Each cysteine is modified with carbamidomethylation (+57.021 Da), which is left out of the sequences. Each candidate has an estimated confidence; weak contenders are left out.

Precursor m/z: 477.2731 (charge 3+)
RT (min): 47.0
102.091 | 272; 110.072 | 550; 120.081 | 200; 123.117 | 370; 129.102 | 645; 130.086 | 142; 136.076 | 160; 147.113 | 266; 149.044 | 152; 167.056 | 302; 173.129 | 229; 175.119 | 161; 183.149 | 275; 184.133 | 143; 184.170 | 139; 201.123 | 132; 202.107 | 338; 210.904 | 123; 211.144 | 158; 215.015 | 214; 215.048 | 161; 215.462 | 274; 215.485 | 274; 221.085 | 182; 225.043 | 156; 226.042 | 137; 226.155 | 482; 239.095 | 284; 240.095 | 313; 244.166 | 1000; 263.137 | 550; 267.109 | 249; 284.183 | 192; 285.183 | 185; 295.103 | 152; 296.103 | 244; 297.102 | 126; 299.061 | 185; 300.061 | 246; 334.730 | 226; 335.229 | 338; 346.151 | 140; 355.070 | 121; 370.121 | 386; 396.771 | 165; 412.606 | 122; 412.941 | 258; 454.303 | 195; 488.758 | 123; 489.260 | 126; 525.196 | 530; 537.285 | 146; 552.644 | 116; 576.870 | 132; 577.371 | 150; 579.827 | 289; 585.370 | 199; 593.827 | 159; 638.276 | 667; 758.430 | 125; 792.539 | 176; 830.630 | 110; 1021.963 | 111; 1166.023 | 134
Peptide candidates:
  HEEELPKLPLPK, 99%
Modifications: none; Elemental formula: C66H108N16O19; Precursor mass error: -0.1 ppm; Intensity explained: 36%; Cleavages seen: 7 of 11; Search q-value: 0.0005; Measured neutral mass: 1428.797 Da; Order not fixed by the main ion series: H1-E2, P6-L8
What each peak is: 110.072: immonium H; 129.102: y1-H2O; 130.086: y1-NH3; 147.113: y1; 226.155: y2-H2O; 244.166: y2; 267.109: b2; 396.771: y7²⁺; 454.303: y4; 488.758: b8²⁺; 489.260: b8²⁺+i; 525.196: b4; 537.285: b9²⁺; 593.827: b10²⁺; 638.276: b5; 792.539: y7

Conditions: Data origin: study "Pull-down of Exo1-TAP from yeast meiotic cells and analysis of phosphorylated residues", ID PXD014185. Organism: Saccharomyces cerevisiae. Study of how the Cdc5 kinase phosphorylates the nuclease Exo1 during meiotic recombination in budding yeast. TAP-tagged Exo1 was pulled down from synchronous ndt80-deleted meiotic cells after induction of CDC5, and the gel band was analysed to map phosphorylated residues. Experimental condition: strain: VBD2070; material: meiotic cells; genotype: ndt80 deletion, Exo1-TAP, inducible CDC5; treatment: CDC5 induction; time: 8 h 15 min in meiosis (1 h 15 min after CDC5 induction); medium: sporulation medium; extract: Exo1-TAP pull-down, excised gel band. Enzyme: trypsin. Instrument: Q Exactive HF-X; fragmentation: HCD.